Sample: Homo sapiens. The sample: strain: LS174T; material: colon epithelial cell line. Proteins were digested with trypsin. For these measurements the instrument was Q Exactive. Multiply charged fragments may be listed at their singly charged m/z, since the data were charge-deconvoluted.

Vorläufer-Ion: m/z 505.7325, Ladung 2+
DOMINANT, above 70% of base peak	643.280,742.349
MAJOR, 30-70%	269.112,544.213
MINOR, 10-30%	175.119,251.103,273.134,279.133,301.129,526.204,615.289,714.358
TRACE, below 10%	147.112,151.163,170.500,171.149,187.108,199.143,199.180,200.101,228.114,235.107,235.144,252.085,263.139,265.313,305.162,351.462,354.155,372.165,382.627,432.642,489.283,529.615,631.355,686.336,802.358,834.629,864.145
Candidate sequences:
1. HYAGDVVYS (confidence 0.99)
Modifications: none
Molecular formula: C46H63N11O15
Calculated mass: 1009.4505 Da
Precursor mass error: -0.1 ppm
Bonds covered: 5 of 8
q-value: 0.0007
Protein match: Unconventional myosin-Id (MYO1D, O94832)
Organism: Homo sapiens
Measured neutral mass: 1009.450 Da
Peak labels:
ion	m/z
b6	643.280
b7	742.349
b5	544.213
y2	269.112
b2	301.129
a6	615.289
a7	714.358
a2	273.134
b5-H2O	526.204
y2-H2O	251.103
int(VY)	263.139
b3-H2O	354.155
int(VY-CO)	235.144
b3	372.165
int(YA)	235.107
int(VV)	199.143
int(VV-CO)	171.149